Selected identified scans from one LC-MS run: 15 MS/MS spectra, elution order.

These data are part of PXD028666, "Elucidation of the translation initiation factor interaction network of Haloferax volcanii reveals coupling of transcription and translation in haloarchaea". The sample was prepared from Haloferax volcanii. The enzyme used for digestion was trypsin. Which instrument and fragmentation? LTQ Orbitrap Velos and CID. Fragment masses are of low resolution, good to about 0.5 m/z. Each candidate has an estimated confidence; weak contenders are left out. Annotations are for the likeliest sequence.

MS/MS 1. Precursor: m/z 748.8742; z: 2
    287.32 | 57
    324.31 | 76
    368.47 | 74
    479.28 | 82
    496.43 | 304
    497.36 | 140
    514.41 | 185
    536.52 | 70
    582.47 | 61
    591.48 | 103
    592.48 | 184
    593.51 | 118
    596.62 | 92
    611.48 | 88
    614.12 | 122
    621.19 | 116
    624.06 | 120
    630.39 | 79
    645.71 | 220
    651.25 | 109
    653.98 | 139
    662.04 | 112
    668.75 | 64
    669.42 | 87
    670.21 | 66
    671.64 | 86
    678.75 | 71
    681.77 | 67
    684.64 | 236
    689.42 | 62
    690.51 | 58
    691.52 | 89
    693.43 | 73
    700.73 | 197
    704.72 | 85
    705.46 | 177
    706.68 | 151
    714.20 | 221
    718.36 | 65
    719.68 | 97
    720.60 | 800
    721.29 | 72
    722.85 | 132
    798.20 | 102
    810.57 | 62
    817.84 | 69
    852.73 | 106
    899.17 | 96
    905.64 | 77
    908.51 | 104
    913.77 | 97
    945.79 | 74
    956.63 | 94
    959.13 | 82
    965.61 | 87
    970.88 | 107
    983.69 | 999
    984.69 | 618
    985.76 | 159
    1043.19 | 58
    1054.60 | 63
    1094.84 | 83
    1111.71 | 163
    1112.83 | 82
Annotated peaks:
mz,ion
592.48,y6
983.69,y9 +PMY
1111.71,y10 +Q
514.41,b5
611.48,b6 +P
905.64,b8 +MY
965.61,y9-H2O
368.47,b4-H2O
496.43,b5-H2O
984.69,y9+i
1112.83,y10+i
Matches:
1) VGTQQPMYSTSLGK: 0.90
Monoisotopic mass: 1495.7341 Da

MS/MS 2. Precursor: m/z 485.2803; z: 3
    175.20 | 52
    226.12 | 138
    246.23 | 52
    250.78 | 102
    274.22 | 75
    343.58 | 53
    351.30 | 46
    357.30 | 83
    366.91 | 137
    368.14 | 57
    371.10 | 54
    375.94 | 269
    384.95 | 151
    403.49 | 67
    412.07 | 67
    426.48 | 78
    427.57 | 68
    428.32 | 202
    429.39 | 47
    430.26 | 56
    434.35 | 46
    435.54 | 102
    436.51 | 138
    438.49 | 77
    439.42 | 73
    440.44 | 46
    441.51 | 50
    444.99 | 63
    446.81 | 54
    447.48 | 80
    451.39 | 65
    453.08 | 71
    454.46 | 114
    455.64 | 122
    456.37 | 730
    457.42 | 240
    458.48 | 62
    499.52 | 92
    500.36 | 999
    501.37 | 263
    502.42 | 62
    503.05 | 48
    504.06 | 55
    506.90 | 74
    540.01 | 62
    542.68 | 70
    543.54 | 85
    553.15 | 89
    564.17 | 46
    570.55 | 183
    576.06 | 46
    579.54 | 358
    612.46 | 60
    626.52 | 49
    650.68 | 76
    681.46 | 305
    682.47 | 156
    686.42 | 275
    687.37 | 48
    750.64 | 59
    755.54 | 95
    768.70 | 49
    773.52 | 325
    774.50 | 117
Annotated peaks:
mz,ion
175.20,y1 +R
500.36,y4 +PVE
250.78,y4(2+)
686.42,y5 +W
773.52,y6 +S
451.39,y7(2+) +K
366.91,y9(3+) +VP
357.30,b3 +RLS
456.37,b4 +V
681.46,b6 +PK
384.95,b7(2+) +S
576.06,b10(2+) +WPV
375.94,b7-H2O(2+)
428.32,a4
457.42,b4+i
501.37,y4+i
682.47,b6+i
687.37,y5+i
774.50,y6+i
Matches:
1) RLSVPKSWPVER: 0.99
Monoisotopic mass: 1452.8201 Da; Organism: Haloferax volcanii

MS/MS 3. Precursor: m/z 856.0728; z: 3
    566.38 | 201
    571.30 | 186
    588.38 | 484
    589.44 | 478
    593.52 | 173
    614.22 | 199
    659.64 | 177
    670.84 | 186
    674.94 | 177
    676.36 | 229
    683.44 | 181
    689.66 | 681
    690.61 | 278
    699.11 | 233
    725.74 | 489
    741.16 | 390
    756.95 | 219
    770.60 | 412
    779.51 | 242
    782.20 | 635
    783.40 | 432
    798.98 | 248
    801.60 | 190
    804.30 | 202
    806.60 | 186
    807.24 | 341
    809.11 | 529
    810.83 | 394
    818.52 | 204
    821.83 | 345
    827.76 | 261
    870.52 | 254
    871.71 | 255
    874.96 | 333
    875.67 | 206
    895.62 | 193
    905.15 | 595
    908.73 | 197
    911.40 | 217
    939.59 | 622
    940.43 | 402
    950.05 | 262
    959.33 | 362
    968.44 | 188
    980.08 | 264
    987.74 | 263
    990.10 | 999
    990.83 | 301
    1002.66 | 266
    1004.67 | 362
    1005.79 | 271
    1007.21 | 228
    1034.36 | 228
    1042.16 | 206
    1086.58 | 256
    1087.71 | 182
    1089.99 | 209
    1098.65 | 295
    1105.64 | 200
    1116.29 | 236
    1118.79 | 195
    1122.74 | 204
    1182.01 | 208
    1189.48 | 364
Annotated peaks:
mz,ion
588.38,y6
689.66,y7 +T
818.52,y8 +E
1004.67,y10 +DA
809.11,y24(3+)
770.60,b8
725.74,b15(2+)
782.20,b16(2+) +L
874.96,b18(2+) +DA
939.59,b19(2+) +E
990.10,b20(2+) +T
690.61,y7+i
1005.79,y10+i
Matches:
1) AAVGDAERPPVEDAALDAETPGDGSR: 0.90
Monoisotopic mass: 2565.1943 Da

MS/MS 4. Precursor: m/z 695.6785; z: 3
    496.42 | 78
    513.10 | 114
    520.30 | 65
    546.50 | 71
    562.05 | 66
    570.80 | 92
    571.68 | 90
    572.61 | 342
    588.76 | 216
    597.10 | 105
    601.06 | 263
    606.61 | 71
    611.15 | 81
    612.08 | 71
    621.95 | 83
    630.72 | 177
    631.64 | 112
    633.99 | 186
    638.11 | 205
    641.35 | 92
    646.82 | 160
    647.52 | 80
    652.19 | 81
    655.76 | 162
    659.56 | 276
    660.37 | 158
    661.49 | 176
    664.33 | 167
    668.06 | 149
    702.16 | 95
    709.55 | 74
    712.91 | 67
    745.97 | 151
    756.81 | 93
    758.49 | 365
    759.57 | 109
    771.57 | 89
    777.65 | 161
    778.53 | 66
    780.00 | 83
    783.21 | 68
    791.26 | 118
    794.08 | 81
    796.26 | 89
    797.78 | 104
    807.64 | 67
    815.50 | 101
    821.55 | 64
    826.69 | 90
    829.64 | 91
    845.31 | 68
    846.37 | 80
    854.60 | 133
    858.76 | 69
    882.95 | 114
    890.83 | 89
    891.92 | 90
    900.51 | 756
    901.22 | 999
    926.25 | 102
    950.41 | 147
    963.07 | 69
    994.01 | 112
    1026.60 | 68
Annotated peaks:
mz,ion
758.49,y6
900.51,y16(2+)
664.33,b13(2+)
641.35,y5-H2O
759.57,y6+i
Matches:
1) VSVPLERDDGSTAVYTGYR: 0.90
Monoisotopic mass: 2084.0174 Da

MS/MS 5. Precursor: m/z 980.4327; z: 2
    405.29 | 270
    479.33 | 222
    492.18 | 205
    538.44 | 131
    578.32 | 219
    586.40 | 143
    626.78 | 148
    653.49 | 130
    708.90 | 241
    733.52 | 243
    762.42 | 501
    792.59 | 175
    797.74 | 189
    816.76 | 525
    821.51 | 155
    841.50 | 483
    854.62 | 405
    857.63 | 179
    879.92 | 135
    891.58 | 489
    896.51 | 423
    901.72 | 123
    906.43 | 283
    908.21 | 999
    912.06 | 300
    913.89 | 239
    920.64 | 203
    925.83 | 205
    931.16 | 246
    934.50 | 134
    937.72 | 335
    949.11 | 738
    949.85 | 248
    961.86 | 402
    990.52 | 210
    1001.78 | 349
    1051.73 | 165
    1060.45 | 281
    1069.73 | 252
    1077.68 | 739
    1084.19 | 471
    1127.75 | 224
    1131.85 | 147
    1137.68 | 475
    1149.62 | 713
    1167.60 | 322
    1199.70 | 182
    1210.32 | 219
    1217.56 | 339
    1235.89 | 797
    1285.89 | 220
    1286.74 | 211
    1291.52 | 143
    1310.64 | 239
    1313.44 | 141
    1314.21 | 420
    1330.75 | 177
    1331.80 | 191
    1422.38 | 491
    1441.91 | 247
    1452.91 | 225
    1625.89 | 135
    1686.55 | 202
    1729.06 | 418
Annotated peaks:
mz,ion
762.42,y7
891.58,y8 +E
990.52,y9 +V
1077.68,y10 +S
1235.89,y12 +SA
857.63,y16(2+)
1069.73,b10
1441.91,b13 +ENE
1729.06,b16 +DDG
1330.75,y13-H2O
1331.80,y13-NH3
1051.73,b10-H2O
Matches:
1) FVSDYLSASVENEDDGGR: 0.99
Monoisotopic mass: 1958.8494 Da; Organism: Haloferax volcanii

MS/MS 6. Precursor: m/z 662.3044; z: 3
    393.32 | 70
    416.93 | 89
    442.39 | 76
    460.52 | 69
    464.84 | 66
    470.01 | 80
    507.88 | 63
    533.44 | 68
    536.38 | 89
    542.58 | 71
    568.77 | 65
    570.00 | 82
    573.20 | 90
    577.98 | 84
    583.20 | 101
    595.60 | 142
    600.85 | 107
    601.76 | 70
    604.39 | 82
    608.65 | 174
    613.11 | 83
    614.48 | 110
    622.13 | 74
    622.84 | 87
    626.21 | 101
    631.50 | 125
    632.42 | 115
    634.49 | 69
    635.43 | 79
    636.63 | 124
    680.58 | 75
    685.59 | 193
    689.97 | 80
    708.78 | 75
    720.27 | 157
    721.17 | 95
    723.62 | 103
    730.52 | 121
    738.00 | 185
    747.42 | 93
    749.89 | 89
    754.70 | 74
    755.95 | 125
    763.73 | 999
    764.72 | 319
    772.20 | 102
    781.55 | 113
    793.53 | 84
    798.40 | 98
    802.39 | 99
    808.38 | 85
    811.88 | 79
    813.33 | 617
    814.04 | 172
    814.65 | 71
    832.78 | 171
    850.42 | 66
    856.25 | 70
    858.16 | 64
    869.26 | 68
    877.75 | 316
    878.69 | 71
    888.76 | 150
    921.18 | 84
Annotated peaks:
mz,ion
416.93,y6(2+)
763.73,y12(2+)
813.33,y13(2+) +V
877.75,y14(2+) +E
921.18,y15(2+) +S
755.95,b14(2+)
Matches:
1) SGSEVSYVNDDFPLYHR: 0.90
Monoisotopic mass: 1983.8963 Da; Organism: Haloferax volcanii

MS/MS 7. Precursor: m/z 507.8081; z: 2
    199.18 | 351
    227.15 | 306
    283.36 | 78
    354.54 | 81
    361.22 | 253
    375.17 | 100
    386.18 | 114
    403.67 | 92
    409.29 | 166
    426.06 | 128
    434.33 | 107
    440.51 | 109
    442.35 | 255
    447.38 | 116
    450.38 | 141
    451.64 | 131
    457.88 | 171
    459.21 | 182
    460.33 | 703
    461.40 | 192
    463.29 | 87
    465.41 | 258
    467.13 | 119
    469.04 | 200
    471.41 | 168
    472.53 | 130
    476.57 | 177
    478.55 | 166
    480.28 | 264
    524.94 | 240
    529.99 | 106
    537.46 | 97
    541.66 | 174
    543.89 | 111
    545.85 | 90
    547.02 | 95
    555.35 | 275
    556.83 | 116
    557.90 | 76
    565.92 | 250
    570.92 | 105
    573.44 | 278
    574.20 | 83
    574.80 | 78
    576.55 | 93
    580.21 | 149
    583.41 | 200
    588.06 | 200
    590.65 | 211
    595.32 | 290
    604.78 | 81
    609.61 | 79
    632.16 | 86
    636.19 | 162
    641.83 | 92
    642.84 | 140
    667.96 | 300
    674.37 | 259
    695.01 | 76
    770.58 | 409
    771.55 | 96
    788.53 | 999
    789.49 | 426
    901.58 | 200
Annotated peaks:
mz,ion
361.22,y2 +WR
460.33,y3 +V
573.44,y4 +L
674.37,y5 +T
788.53,y6 +N
901.58,y7 +L
227.15,b2 +IL
555.35,b5 +NTL
537.46,b5-H2O
199.18,a2
442.35,b4 or y3-H2O
461.40,y3+i
789.49,y6+i
Matches:
1) ILNTLVWR: 0.99
Monoisotopic mass: 1013.6022 Da

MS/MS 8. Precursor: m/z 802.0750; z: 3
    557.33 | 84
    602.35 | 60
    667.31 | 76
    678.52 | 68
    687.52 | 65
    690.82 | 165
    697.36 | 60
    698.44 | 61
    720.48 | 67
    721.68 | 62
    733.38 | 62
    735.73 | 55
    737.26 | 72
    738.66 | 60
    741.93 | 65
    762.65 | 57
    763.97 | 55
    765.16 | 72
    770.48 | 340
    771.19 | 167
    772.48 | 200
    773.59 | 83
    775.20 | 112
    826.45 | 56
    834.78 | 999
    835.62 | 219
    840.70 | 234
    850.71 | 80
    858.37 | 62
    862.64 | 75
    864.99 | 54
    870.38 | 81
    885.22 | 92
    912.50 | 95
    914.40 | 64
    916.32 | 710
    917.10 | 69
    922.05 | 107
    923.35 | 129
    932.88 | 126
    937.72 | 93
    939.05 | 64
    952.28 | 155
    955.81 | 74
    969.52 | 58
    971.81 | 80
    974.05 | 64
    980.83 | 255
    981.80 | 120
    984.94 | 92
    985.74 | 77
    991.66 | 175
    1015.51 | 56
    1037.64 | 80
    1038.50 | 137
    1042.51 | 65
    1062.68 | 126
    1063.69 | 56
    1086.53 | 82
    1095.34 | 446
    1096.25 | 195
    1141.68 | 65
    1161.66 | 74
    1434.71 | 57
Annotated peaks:
mz,ion
602.35,y5
772.48,y7 +GL
741.93,y13(2+)
770.48,y14(2+) +G
834.78,y16(2+) +GA
916.32,y17(2+) +Y
980.83,y18(2+) +E
1037.64,y19(2+) +N
1095.34,y20(2+) +D
737.26,b6
697.36,y6-H2O
698.44,y6-NH3
1042.51,b20-H2O(2+)
557.33,y10(2+) or b5-NH3
773.59,y7+i
Matches:
1) SQDNEYGAGQIQVLEGLEAVRK: 0.90
Monoisotopic mass: 2403.2030 Da; Organism: Haloferax volcanii

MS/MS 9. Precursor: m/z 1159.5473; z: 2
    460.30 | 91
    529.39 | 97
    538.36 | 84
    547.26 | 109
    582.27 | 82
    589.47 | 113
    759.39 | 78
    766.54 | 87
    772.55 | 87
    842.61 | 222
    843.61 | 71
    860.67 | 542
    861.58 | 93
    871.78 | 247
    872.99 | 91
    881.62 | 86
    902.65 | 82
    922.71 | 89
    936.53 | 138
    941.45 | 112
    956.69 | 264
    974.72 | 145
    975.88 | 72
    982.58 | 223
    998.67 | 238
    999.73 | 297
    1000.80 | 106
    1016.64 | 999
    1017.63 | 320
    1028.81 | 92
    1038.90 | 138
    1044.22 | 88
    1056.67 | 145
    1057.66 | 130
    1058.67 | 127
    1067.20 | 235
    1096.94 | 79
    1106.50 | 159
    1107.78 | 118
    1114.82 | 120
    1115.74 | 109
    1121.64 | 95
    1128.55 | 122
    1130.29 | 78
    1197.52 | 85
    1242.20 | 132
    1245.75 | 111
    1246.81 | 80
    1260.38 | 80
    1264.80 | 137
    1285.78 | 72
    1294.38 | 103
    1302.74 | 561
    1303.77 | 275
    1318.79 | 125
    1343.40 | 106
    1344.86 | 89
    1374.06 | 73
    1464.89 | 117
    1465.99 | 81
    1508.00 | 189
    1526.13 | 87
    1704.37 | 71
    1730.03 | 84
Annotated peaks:
mz,ion
460.30,y3 +RER
589.47,y4 +E
902.65,y7 +LAE
1016.64,y8 +N
936.53,y15(2+)
1067.20,y18(2+) +GGF
1056.67,b10
1302.74,b12 +MD
1730.03,b16
772.55,y6-NH3
998.67,y8-H2O
1245.75,y10-NH3
1285.78,b12-NH3
766.54,a8
1017.63,y8+i
1246.81,y10-NH3+i
1303.77,b12+i
Matches:
1) GKGGFEFAYVMDNLAEERER: 0.90
Monoisotopic mass: 2317.0797 Da

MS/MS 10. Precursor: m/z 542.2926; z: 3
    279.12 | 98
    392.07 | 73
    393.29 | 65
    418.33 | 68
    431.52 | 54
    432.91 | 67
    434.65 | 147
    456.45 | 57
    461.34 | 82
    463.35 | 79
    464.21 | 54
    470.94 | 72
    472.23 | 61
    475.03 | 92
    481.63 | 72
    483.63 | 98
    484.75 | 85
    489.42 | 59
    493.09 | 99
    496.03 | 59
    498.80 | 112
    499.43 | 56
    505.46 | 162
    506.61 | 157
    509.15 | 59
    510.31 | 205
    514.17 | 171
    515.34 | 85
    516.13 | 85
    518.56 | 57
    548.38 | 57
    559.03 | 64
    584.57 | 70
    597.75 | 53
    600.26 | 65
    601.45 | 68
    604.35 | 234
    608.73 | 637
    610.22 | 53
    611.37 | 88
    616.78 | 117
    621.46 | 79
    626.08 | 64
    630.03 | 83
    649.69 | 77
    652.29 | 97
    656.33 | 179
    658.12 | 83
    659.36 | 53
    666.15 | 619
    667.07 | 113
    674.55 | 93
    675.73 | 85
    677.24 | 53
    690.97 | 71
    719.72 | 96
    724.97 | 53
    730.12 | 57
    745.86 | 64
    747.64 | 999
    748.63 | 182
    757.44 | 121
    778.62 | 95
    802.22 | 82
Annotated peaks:
mz,ion
461.34,b4
516.13,b9(2+)
608.73,b11(2+) +AI
666.15,b12(2+) +D
747.64,b13(2+) +Y
498.80,b13(3+)
Matches:
1) KGM(ox)KLELSQAIDYI: 0.90
Monoisotopic mass: 1623.8542 Da; Organism: Haloferax volcanii

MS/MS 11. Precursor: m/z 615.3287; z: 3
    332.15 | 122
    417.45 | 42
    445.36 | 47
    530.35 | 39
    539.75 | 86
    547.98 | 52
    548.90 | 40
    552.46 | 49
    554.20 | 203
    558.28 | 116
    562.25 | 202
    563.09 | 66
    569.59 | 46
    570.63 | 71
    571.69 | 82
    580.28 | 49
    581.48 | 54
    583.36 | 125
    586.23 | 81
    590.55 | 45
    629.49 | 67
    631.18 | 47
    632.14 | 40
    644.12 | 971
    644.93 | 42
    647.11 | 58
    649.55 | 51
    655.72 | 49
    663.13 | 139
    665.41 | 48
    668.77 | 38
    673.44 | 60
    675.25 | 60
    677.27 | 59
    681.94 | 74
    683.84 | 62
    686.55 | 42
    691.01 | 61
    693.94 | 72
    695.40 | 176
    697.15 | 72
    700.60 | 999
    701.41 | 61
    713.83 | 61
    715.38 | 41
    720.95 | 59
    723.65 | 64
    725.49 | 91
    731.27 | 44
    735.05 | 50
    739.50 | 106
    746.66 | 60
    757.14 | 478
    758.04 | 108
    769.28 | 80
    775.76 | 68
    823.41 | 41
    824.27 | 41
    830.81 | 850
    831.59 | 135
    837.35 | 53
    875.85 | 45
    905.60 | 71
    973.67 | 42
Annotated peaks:
mz,ion
562.25,y9(2+)
644.12,y10(2+) +Y
700.60,y11(2+) +L
757.14,y12(2+) +I
830.81,y13(2+) +F
554.20,y13(3+)
332.15,b3 +ALF
445.36,b4 +I
558.28,b5 +L
Matches:
1) ALFILYENDLASYRR: 0.90
Monoisotopic mass: 1842.9628 Da; Organism: Haloferax volcanii

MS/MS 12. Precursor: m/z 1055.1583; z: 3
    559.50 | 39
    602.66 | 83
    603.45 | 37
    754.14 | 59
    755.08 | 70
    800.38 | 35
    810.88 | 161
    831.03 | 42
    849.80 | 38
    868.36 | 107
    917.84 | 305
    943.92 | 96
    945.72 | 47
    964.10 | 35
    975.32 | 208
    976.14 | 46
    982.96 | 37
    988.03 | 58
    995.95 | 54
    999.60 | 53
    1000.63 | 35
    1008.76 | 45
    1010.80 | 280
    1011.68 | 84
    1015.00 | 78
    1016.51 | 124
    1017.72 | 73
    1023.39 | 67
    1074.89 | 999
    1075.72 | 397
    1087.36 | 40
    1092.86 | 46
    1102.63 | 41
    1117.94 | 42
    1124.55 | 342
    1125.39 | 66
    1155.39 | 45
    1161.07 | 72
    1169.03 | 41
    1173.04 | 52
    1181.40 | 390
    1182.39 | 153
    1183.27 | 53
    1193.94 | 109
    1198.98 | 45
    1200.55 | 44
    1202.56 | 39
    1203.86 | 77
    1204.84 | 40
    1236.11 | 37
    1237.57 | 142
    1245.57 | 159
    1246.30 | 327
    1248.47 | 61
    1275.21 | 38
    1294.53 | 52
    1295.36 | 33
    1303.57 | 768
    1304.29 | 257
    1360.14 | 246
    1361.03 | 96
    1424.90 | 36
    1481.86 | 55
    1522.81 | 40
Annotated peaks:
mz,ion
1203.86,y9
602.66,y9(2+)
810.88,y13(2+)
868.36,y14(2+) +D
917.84,y15(2+) +V
975.32,y16(2+) +D
1010.80,y17(2+) +A
1074.89,y19(2+) +GA
1181.40,y21(2+) +NV
1245.57,y22(2+) +E
1303.57,y23(2+) +D
1360.14,y24(2+) +L
559.50,b5
1016.51,b9
999.60,b9-NH3
1193.94,b22-H2O(2+)
1000.63,b9-NH3+i
1204.84,y9+i
Matches:
1) TTDQLDENVGAADVDISTDQWERIMNAR: 0.90
Monoisotopic mass: 3162.4524 Da; Organism: Haloferax volcanii

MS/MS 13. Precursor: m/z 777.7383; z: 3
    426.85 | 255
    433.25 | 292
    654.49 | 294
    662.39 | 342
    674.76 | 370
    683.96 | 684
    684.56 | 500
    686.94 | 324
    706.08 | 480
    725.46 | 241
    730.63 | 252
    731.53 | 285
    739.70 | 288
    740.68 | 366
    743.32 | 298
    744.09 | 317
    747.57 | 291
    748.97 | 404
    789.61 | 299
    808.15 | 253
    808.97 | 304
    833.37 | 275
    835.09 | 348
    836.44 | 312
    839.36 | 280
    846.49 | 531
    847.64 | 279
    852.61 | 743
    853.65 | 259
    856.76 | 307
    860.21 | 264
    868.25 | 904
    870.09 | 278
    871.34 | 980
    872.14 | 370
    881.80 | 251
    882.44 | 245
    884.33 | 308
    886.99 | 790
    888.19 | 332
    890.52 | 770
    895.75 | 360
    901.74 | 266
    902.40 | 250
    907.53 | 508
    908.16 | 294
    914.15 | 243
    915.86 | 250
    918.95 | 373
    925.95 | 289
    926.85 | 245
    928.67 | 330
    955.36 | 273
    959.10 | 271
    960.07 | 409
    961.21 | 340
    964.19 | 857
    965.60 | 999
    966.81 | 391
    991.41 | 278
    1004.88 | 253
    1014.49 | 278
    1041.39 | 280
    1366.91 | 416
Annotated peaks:
mz,ion
674.76,y6
789.61,y7 +D
846.49,y8 +G
1366.91,y12
683.96,y12(2+)
740.68,y13(2+) +L
739.70,y20(3+)
654.49,b6
852.61,b8 +VV
426.85,b8(2+)
965.60,b9 +L
686.94,b12(2+) +PYM(ox)
907.53,b17(2+)
964.19,b18(2+) +L
1014.49,b19(2+) +T
731.53,y13-H2O(2+)
915.86,y17-H2O(2+)
955.36,b18-H2O(2+)
725.46,a7
847.64,y8+i
853.65,b8+i
Matches:
1) DRPDAVVVLPYM(ox)LGDGVLTER: 0.99
Monoisotopic mass: 2330.1940 Da; Organism: Haloferax volcanii

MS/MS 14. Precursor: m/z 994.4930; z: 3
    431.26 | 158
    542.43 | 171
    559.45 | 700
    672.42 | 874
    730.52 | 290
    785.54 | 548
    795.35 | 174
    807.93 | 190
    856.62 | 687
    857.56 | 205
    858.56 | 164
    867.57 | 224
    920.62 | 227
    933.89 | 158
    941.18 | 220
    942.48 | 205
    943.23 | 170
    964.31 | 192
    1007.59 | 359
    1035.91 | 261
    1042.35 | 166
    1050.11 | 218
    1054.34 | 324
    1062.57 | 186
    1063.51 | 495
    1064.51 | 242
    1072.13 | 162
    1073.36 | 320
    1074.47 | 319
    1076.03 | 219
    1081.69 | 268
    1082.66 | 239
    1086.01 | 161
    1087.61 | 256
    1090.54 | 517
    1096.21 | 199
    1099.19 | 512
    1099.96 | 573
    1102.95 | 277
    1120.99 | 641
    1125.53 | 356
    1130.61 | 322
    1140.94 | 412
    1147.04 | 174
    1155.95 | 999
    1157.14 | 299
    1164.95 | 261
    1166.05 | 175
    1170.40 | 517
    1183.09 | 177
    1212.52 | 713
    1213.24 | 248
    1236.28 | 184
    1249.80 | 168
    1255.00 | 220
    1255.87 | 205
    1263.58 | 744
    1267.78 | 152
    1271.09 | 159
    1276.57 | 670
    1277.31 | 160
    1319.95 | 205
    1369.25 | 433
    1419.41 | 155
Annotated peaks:
mz,ion
431.26,y4
559.45,y5 +Q
672.42,y6 +L
785.54,y7 +L
856.62,y8 +A
1120.99,y21(2+)
1170.40,y22(2+) +V
1263.58,y23(2+) +W
1319.95,y24(2+) +L
942.48,b17(2+)
1099.19,b20(2+) +IEA
1155.95,b21(2+) +L
1212.52,b22(2+) +L
1276.57,b23(2+) +Q
542.43,y5-NH3
1081.69,y10-NH3
730.52,b13-H2O(2+)
1063.51,b19(2+) or y20(2+)
Matches:
1) TEILWVDPVGHDDFSGDIEALLQNAAR: 0.99
Monoisotopic mass: 2980.4567 Da; Organism: Haloferax volcanii

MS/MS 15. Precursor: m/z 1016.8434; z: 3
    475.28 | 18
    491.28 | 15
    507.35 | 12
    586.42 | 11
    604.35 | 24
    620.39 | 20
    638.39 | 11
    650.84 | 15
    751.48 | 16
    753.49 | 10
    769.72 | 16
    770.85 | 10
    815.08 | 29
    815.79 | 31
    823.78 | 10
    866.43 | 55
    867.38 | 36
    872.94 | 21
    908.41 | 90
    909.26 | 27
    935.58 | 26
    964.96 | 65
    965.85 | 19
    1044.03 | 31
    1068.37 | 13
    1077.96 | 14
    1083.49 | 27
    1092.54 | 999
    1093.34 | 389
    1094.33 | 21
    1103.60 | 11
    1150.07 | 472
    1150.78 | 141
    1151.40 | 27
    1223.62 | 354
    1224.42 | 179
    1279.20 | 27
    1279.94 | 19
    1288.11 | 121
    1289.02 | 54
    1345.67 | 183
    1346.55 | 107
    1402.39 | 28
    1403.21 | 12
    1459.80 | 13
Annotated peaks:
mz,ion
815.08,y15(2+)
872.94,y16(2+) +D
908.41,y17(2+) +A
964.96,y18(2+) +I
1044.03,y20(2+) +SA
1092.54,y21(2+) +P
1150.07,y22(2+) +D
1223.62,y23(2+) +F
815.79,y23(3+)
1288.11,y24(2+) +E
1345.67,y25(2+) +D
604.35,b5
Matches:
1) MDIDEFDPSAIADVTEGLTGSDLRLVLR: 0.90
Monoisotopic mass: 3047.5121 Da